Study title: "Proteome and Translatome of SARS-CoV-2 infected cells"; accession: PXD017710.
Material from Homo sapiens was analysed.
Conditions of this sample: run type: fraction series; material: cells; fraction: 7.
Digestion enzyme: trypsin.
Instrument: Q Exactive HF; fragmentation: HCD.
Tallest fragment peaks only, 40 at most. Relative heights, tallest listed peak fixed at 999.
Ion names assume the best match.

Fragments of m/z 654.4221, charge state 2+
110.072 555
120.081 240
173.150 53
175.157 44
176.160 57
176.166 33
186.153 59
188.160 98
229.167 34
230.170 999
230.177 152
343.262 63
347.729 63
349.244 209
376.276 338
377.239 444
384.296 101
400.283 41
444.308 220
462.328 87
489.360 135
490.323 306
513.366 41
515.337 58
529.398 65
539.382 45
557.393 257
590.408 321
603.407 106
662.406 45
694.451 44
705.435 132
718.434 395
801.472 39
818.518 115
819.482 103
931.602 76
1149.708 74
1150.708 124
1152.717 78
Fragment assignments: 376.276 -> y1; 489.360 -> y2; 590.408 -> y3; 705.435 -> y4; 818.518 -> y5; 931.602 -> y6; 377.239 -> b1; 490.323 -> b2; 603.407 -> b3; 718.434 -> b4; 819.482 -> b5; 801.472 -> b5-H2O; 349.244 -> a1; 462.328 -> a2; 120.081 -> imm F; 230.170 -> cleaved tag
Assignment: [TMT6plex]-FILDTLK[TMT6plex]
Reliability: uncertain, 60%
Runners-up: [TMT6plex]-FLLDTLK[TMT6plex], uncertain, 40%
Leucine and isoleucine cannot be told apart here.
Measured neutral mass: 1306.830 Da